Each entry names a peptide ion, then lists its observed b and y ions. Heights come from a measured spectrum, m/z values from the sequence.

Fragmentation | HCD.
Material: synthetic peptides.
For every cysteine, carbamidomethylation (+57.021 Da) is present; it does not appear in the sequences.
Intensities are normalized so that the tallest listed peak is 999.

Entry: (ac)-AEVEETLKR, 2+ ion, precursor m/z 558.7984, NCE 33
175.119[460] = y1
243.098[639] = b2
303.214[90] = y2
323.698[20] = y5++
342.166[220] = b3
388.219[90] = y6++
416.298[90] = y3
437.753[250] = y7++
471.209[60] = b4
502.275[130] = y8++
517.346[320] = y4
600.251[20] = b5
646.388[490] = y5
775.431[999] = y6
874.499[340] = y7
942.478[10] = b8
1003.542[50] = y8

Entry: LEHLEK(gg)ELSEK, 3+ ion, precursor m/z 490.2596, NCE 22
147.113[130] = y1
243.134[210] = b2
276.155[70] = y2
311.663[40] = b5++
363.187[500] = y3
380.193[170] = b3
424.230[300] = y6++
432.732[410] = b6++
476.271[500] = y4
488.751[150] = y7++
493.277[90] = b4
497.254[420] = b7++
545.293[180] = y8++
553.796[300] = b8++
597.312[100] = b9++
605.314[490] = y5
613.822[939] = y9++
622.320[280] = b5
661.833[110] = b10++
678.344[999] = y10++
847.452[70] = y6
864.457[50] = b6
976.495[20] = y7
993.500[50] = b7
1089.579[20] = y8

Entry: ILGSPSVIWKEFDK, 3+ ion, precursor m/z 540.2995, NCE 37
147.113[370] = y1
227.175[410] = b2
262.140[310] = y2
284.197[60] = b3
371.229[20] = b4
409.208[410] = y3
426.716[20] = y6++
483.258[70] = y7++
532.792[90] = y8++
538.251[579] = y4
576.308[110] = y9++
624.835[709] = y10++
654.382[20] = b7
666.346[619] = y5
668.351[110] = y11++
696.862[80] = y12++
753.404[30] = y13++
852.425[999] = y6
965.509[759] = y7
1064.578[260] = y8
1151.609[390] = y9
1248.662[160] = y10
1392.716[30] = y12

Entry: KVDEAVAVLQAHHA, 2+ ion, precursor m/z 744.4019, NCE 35
227.114[999] = y2
228.171[114] = b2
343.198[170] = b3
364.173[511] = y3
435.210[227] = y4
472.240[68] = b4
543.277[148] = b5
563.268[136] = y5
631.349[34] = b12++
642.346[148] = b6
676.353[295] = y6
699.878[11] = b13++
713.383[159] = b7
775.421[182] = y7
812.451[159] = b8
846.458[386] = y8
925.535[79] = b9
945.526[193] = y9
1016.564[125] = y10
1053.594[34] = b10
1124.631[79] = b11
1145.606[79] = y11
1260.633[170] = y12
1359.702[45] = y13

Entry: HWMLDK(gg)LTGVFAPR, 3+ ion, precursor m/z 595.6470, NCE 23
272.172[150] = y2
324.146[150] = b2
343.209[160] = y3
374.211[140] = y7++
430.753[40] = y8++
455.186[60] = b3
463.221[130] = b6++
490.277[599] = y4
519.763[470] = b7++
551.822[90] = y9++
568.270[170] = b4
570.287[430] = b8++
589.346[210] = y5
598.798[130] = b9++
609.336[60] = y10++
646.367[909] = y6
648.332[350] = b10++
683.297[240] = b5
721.866[60] = b11++
731.398[110] = y12++
747.415[999] = y7
824.437[130] = y13++
860.499[150] = y8
925.435[110] = b6
1038.519[110] = b7

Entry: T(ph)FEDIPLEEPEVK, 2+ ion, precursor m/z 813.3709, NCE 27
147.113[20] = y1
246.181[20] = y2
329.090[40] = b2
458.132[20] = b3
470.753[30] = y8++
472.277[130] = y4
573.159[50] = b4
601.319[40] = y5
686.243[30] = b5
730.362[20] = y6
940.499[999] = y8
1053.583[50] = y9
1168.610[120] = y10
1297.652[40] = y11
1444.721[20] = y12

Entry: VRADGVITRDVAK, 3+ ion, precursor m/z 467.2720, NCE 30
147.113[312] = y1
218.150[94] = y2
317.218[125] = y3
401.743[31] = y7++
442.241[125] = b4
479.788[94] = y9++
499.262[156] = b5
542.299[874] = b10++
572.820[31] = y11++
591.833[437] = b11++
598.331[219] = b6
627.352[999] = b12++
689.394[125] = y6
802.478[62] = y7

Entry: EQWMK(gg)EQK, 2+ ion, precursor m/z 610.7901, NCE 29
147.113[180] = y1
258.108[390] = b2
275.171[120] = y2
389.200[20] = y5++
404.214[160] = y3
444.188[90] = b3
482.239[230] = y6++
646.352[599] = y4
777.392[639] = y5
817.366[60] = b5
963.472[999] = y6

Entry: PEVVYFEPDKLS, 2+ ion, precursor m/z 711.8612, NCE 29
106.050[20] = y1
219.134[60] = y2
227.103[999] = b2
326.171[959] = b3
347.229[100] = y3
425.239[380] = b4
462.256[20] = y4
559.309[460] = y5
588.303[150] = b5
659.340[70] = b11++
688.351[100] = y6
735.371[110] = b6
835.420[140] = y7
864.414[150] = b7
998.483[280] = y8
1076.494[40] = b9
1097.551[180] = y9
1196.620[150] = y10
1204.589[30] = b10
1325.662[40] = y11

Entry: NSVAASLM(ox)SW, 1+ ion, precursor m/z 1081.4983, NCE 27
202.082[110] = b2
205.097[30] = y1
292.129[130] = y2
301.151[460] = b3
372.188[539] = b4
439.165[999] = y3
443.225[380] = b5
530.257[380] = b6
552.249[509] = y4
639.281[559] = y5
643.341[280] = b7
710.318[460] = y6
781.355[559] = y7
790.376[400] = b8
877.408[230] = b9
880.423[160] = y8
967.455[40] = y9

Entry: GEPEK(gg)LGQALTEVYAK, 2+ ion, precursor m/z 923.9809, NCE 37
147.113[669] = y1
187.071[160] = b2
218.150[909] = y2
284.124[90] = b3
381.213[999] = y3
480.282[470] = y4
609.324[260] = y5
655.305[110] = b5
710.372[519] = y6
768.389[160] = b6
823.456[190] = y7
850.928[70] = b15++
894.493[280] = y8
1022.552[120] = y9
1079.573[699] = y10
1192.657[310] = y11